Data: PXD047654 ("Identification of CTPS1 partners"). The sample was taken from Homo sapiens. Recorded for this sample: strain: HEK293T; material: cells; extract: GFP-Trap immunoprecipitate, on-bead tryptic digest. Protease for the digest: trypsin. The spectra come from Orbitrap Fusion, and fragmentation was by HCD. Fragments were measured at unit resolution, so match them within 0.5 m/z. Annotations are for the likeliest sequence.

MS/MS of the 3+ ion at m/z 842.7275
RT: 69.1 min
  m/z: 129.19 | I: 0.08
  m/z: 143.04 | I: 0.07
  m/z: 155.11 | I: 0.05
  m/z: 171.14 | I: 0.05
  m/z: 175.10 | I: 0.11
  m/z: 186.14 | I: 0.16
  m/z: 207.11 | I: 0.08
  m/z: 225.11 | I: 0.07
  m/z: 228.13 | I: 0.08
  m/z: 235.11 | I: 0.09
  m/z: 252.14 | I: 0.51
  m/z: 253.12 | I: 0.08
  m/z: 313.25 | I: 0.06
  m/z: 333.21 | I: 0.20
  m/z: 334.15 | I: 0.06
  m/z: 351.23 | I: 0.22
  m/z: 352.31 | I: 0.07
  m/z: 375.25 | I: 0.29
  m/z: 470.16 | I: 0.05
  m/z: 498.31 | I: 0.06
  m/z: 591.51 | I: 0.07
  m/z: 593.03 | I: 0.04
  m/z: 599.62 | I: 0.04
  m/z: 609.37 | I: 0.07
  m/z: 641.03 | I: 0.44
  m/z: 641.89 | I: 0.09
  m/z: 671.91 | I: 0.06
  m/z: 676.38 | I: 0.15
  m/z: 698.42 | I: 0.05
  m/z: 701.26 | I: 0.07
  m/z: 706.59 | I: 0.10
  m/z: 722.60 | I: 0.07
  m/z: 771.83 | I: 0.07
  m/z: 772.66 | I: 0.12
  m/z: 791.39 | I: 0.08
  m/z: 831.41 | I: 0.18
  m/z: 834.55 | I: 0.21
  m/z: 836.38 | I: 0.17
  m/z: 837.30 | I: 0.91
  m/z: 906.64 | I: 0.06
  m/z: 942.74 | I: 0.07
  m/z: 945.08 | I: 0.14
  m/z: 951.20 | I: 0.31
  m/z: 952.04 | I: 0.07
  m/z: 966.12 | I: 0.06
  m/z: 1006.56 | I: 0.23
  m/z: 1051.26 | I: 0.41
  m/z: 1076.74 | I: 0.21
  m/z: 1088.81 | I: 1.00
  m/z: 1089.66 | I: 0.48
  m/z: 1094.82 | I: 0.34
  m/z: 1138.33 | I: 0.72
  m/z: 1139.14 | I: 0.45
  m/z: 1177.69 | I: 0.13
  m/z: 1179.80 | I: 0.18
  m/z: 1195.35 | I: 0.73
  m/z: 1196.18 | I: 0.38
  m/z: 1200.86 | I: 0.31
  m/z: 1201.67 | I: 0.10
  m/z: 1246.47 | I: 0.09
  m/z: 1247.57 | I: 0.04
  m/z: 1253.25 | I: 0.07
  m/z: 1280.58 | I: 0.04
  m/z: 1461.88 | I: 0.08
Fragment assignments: 175.10 -> y1 +R; 375.25 -> y3 +LS; 676.38 -> y6 +SVD; 791.39 -> y7 +D; 591.51 -> y10^2 +FSR; 1280.58 -> y11 +V; 641.03 -> y11^2; 698.42 -> y12^2 +D; 771.83 -> y13^2 +F; 836.38 -> y14^2 +E; 951.20 -> y16^2 +ND; 1088.81 -> y18^2 +FQ; 1138.33 -> y19^2 +V; 1195.35 -> y20^2 +N; 252.14 -> b2 +HN; 351.23 -> b3 +V; 498.31 -> b4 +F; 1246.47 -> b10; 1076.74 -> b18^2; 235.11 -> b2-NH3; 333.21 -> b3-H2O; 609.37 -> b5-NH3; 352.31 -> b3+i; 1247.57 -> b10+i
Best match: HNVFQNDEFDVFSRDSVDLSR
Probability: 0.99
Modifications: none; Elemental formula: C109H160N32O38; Calculated mass: 2525.1571 Da; Bond coverage: 14 of 20; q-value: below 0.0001; Species: Homo sapiens; Observed mass: 2525.161 Da; Order not shown by the fragments: N6-D7, F12-R14, S16-D18, L19-S20